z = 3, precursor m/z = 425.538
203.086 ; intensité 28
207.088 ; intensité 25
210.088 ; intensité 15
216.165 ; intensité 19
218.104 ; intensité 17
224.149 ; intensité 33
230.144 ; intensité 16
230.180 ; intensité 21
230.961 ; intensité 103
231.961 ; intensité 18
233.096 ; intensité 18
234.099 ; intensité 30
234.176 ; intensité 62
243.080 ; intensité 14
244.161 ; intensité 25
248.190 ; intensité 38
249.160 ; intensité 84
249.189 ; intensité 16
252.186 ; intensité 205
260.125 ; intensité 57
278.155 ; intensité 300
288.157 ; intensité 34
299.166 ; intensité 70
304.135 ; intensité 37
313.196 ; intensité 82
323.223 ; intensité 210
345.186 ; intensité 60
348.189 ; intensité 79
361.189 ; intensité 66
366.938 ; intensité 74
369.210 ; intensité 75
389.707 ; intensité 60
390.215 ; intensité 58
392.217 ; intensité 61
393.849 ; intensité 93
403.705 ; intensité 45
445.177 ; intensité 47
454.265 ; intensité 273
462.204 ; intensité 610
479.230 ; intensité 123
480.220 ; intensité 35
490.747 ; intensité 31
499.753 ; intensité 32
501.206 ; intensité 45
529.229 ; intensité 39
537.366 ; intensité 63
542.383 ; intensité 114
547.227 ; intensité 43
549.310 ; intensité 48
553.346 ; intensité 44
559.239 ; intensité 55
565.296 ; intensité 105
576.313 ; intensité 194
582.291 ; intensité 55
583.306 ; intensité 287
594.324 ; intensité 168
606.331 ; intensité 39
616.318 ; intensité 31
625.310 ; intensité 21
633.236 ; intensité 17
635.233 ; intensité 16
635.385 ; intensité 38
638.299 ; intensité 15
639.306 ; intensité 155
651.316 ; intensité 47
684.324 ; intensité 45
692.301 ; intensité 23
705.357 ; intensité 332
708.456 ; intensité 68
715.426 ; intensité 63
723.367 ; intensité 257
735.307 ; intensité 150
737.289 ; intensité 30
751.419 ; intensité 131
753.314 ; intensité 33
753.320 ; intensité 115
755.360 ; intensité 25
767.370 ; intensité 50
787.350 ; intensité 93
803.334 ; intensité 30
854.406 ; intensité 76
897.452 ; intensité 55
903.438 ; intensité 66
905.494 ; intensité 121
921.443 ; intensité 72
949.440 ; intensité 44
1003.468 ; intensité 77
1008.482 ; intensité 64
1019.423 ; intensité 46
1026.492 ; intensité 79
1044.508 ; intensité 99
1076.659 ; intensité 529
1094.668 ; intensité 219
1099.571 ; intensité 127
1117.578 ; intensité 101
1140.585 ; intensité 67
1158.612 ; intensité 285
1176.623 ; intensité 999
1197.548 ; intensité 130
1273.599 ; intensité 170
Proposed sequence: R(+6)DS(ph)DK(+4)EMATK(+4), 99%
PTMs: a heavy SILAC label on R1, phosphorylation on S3, a SILAC label on K5 and a SILAC label on K10 | Calculated monoisotopic mass: 1273.5921 Da | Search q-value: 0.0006 | Species: Homo sapiens | Precursor neutral mass: 1273.592 Da
Marked peaks:
234.176,y2-H2O
252.186,y2
278.155,b2
304.135,internal MAT
323.223,y3
454.265,y4
462.204,b4-H3PO4
565.296,y5-H2O
583.306,y5
594.324,b5-H3PO4
692.301,b5
715.426,y6
723.367,b6-H3PO4
803.334,b6-H2O
854.406,b7-H3PO4
1026.492,b9-H3PO4

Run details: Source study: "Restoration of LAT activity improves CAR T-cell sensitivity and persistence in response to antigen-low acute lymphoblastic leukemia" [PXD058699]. Material from Homo sapiens was analysed. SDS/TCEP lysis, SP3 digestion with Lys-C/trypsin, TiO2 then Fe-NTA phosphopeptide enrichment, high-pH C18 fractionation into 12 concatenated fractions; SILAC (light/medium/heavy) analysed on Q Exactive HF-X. Proteolysis was carried out with trypsin. The measurements were made on Q Exactive HF-X. Multiply charged fragments may be listed at their singly charged m/z, since the data were charge-deconvoluted.